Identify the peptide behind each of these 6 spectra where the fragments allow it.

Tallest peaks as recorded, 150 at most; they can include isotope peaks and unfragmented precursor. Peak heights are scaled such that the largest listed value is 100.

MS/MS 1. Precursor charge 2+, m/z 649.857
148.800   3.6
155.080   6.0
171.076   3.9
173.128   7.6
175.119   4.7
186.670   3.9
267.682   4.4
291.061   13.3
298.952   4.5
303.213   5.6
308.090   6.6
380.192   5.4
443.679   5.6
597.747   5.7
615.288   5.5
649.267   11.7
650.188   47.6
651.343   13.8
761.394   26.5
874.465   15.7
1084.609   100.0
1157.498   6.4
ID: VDPLLSQQDKR (confidence 99%)
Formula: C55H95N17O19; Matched intensity: 50%; Cleavages seen: 5 of 10
Assigned peaks:
175.119 → y1+ +R
303.213 → y2+ +K
761.394 → y6+
874.465 → y7+ +L
1084.609 → y9+ +PL

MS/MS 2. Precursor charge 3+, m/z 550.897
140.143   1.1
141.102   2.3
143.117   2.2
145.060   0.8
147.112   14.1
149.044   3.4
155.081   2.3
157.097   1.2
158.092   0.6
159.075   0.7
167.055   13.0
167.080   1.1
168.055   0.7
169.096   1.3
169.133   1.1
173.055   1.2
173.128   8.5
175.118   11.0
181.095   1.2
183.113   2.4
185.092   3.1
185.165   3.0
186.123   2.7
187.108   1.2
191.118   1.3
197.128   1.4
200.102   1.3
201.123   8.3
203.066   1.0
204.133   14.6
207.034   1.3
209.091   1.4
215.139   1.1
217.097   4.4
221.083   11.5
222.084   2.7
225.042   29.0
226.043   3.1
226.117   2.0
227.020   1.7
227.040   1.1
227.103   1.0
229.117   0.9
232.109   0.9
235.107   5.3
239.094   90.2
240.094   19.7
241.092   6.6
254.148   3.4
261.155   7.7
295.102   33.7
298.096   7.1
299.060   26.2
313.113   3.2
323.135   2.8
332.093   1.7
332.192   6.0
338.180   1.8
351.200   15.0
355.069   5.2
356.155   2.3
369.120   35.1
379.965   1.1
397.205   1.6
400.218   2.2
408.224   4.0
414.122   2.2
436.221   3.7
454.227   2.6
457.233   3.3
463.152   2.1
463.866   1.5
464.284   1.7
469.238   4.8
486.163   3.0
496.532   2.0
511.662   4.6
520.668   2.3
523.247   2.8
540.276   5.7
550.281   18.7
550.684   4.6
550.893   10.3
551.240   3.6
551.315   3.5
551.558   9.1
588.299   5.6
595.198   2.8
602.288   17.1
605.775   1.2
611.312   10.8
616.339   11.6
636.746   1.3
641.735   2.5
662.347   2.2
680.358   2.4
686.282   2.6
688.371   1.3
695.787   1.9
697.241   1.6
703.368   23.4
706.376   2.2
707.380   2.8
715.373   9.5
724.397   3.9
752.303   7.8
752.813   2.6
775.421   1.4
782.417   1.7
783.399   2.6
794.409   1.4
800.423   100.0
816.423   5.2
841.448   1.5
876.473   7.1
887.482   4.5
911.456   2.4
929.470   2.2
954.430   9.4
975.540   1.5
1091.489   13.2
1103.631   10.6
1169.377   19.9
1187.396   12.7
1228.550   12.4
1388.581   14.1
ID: FDC[Carbamidomethyl]HHC[Carbamidomethyl]NESLFGK (confidence 99%)
Formula: C70H99N21O22S2; Matched intensity: 19%; Cleavages seen: 11 of 12
Assigned peaks:
147.112 → y1+ +K
204.133 → y2+ +G
351.200 → y3+ +F
464.284 → y4+ +L
680.358 → y6+ +ES
794.409 → y7+ +N
954.430 → y8+ +C[Carbamidomethyl]
1091.489 → y9+ +H
1228.550 → y10+ +H
1388.581 → y11+ +C[Carbamidomethyl]
752.303 → y12++ +D
697.241 → b5+
486.163 → b7++ +C[Carbamidomethyl]N
1187.396 → b9+ +ES
186.123 → y2-H2O+
187.108 → y2-NH3+
662.347 → y6-H2O+
605.775 → y10-H2O++
686.282 → y11-NH3++
1169.377 → b9-H2O+
641.735 → b10-H2O++
235.107 → a2+
550.893 → parent+++

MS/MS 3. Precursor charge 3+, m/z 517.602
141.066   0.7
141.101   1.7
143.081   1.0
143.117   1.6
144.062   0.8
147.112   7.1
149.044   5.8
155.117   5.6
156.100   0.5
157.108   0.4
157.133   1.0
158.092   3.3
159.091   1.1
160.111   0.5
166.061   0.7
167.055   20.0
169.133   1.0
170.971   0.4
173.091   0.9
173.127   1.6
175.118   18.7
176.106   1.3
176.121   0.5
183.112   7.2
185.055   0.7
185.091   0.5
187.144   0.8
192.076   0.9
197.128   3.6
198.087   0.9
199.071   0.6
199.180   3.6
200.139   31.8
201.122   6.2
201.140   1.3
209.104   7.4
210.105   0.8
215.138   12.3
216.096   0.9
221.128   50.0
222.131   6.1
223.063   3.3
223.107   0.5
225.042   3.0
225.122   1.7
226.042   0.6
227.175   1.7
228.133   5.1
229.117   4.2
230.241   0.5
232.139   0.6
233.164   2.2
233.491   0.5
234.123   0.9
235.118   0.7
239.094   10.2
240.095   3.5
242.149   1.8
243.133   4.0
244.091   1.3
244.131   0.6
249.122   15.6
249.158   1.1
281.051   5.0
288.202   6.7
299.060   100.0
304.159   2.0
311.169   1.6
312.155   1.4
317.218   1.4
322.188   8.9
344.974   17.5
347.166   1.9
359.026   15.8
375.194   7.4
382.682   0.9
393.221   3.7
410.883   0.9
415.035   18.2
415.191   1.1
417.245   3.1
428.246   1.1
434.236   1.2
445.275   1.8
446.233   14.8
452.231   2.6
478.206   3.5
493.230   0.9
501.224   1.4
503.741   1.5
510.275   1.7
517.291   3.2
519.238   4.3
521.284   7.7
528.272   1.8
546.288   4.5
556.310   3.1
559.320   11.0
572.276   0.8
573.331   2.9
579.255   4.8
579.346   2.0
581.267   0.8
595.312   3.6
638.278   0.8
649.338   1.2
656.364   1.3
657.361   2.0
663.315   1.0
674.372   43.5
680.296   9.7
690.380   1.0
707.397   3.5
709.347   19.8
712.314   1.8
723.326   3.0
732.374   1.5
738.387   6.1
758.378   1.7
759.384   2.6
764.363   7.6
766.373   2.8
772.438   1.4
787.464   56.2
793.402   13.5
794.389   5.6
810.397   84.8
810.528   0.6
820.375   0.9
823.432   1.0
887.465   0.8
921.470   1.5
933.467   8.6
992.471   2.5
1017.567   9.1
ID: AHLAQQDLDLAAER (confidence 90%)
Formula: C65H107N21O23; Matched intensity: 12%; Cleavages seen: 11 of 13
Assigned peaks:
175.118 → y1+ +R
304.159 → y2+ +E
375.194 → y3+ +A
446.233 → y4+ +A
559.320 → y5+ +L
209.104 → b2+ +AH
322.188 → b3+ +L
393.221 → b4+ +A
521.284 → b5+ +Q
649.338 → b6+ +Q
764.363 → b7+ +D
382.682 → b7++
992.471 → b9+ +LD
157.108 → y1-H2O+
158.092 → y1-NH3+
176.121 → y1+ isotope
210.105 → b2+ isotope

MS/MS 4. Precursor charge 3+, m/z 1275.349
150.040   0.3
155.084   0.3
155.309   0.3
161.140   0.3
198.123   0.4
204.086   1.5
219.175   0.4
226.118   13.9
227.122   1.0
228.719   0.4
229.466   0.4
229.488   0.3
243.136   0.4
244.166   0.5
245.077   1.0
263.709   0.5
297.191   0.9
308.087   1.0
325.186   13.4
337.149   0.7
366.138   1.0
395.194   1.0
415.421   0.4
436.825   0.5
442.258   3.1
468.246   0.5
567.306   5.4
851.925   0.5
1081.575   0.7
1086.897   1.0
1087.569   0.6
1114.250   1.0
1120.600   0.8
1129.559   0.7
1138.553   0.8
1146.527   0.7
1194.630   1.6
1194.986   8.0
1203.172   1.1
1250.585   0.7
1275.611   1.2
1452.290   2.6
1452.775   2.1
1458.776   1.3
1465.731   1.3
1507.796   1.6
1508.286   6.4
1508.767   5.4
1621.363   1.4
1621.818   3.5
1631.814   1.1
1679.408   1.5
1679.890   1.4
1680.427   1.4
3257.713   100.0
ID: LEPQVPEQWAELELIVQRPGPVPAHSLC[Carbamidomethyl]GHLVPK (confidence 60%)
Assigned peaks:
244.166 → y2+ +PK
297.191 → y5++ +HLV
1452.290 → y26++
3257.713 → y29+ +PEQ
243.136 → b2+ +LE
468.246 → b4+ +PQ
567.306 → b5+ +V
1507.796 → b27++
198.123 → internal PQ-CO
226.118 → internal PQ
325.186 → internal PQV
227.122 → internal PQ isotope

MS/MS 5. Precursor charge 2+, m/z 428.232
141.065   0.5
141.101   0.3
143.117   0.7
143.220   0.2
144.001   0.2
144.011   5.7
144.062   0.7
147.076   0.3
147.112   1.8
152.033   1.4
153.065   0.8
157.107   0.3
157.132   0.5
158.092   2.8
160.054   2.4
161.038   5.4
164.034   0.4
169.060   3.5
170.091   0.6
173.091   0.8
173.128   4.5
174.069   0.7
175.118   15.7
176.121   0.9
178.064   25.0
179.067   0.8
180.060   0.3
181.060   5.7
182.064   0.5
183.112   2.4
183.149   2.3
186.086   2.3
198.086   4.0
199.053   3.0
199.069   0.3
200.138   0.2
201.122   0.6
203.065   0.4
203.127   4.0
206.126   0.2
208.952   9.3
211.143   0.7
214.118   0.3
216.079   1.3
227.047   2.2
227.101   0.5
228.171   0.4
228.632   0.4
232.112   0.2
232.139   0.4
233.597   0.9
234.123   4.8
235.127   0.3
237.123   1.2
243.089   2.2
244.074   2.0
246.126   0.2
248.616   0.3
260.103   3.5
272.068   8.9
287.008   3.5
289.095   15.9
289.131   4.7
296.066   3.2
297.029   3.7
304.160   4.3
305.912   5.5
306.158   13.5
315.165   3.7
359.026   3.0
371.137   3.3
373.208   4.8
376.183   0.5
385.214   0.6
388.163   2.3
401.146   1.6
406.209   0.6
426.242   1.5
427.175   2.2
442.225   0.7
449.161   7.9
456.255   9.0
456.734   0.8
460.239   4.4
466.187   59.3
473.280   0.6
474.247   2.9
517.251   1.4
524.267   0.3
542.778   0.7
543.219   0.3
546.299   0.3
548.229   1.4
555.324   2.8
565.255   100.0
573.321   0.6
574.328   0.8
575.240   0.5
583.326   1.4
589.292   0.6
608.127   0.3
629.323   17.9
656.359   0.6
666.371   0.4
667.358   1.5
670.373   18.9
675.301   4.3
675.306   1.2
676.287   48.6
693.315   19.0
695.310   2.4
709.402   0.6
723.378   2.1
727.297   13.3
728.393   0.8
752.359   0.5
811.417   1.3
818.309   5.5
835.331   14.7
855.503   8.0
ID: GQPLSPEK (confidence 90%)
Formula: C37H62N10O13; Matched intensity: 7%; Cleavages seen: 5 of 7
Assigned peaks:
147.112 → y1+ +K
373.208 → y3+ +PE
460.239 → y4+ +S
573.321 → y5+ +L
670.373 → y6+ +P
186.086 → b2+ +GQ
442.225 → y4-H2O+
169.060 → b2-NH3+
158.092 → a2+

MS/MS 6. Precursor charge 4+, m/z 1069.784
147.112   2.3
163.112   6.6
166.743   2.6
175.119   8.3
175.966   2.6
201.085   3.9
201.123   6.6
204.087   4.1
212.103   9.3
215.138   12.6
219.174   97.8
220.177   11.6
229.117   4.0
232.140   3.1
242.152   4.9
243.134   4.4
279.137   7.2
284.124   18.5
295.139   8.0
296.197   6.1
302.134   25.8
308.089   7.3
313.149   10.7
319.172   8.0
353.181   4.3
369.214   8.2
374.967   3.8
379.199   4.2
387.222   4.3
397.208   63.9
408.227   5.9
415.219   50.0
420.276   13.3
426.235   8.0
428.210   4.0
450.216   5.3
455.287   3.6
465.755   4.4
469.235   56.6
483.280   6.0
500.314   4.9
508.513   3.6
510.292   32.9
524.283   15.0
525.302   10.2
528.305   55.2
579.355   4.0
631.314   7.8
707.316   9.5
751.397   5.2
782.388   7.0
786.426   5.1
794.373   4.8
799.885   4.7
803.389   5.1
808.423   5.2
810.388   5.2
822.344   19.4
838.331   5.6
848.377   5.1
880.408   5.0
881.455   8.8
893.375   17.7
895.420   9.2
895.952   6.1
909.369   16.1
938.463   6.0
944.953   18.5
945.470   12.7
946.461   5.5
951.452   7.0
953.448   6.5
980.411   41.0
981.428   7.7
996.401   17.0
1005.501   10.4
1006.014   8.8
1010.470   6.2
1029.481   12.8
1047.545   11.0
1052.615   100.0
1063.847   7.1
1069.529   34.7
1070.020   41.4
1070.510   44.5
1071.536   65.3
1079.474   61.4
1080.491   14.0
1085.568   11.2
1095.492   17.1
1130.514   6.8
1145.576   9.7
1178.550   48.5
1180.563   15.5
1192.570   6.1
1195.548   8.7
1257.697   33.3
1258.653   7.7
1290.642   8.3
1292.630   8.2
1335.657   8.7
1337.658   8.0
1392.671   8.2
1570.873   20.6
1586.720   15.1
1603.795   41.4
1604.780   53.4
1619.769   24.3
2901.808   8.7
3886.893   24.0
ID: EATLIPSSRPPASDFM[Oxidation]SSSLLIDIQPNTLVVSADQEMSGR (confidence 90%)
Formula: C182H299N49O65S2; Matched intensity: 34%; Cleavages seen: 16 of 39
Assigned peaks:
175.119 → y1+ +R
232.140 → y2+ +G
319.172 → y3+ +S
450.216 → y4+ +M
707.316 → y6+ +QE
822.344 → y7+ +D
893.375 → y8+ +A
980.411 → y9+ +S
1079.474 → y10+ +V
1178.550 → y11+ +V
1392.671 → y13+ +TL
1603.795 → y15+ +PN
201.085 → b2+ +EA
302.134 → b3+ +T
415.219 → b4+ +L
528.305 → b5+ +I
1586.720 → y15-NH3+
284.124 → b3-H2O+
397.208 → b4-H2O+
510.292 → b5-H2O+
387.222 → a4+
295.139 → internal PNT-H2O
313.149 → internal PNT
353.181 → internal PPAS
426.235 → internal PNTL
455.287 → internal LLID
525.302 → internal PNTLV

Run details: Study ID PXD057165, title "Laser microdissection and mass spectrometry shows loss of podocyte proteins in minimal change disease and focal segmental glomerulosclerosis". The sample under study is from Homo sapiens. Protein cleavage by trypsin. The instrument was Q Exactive.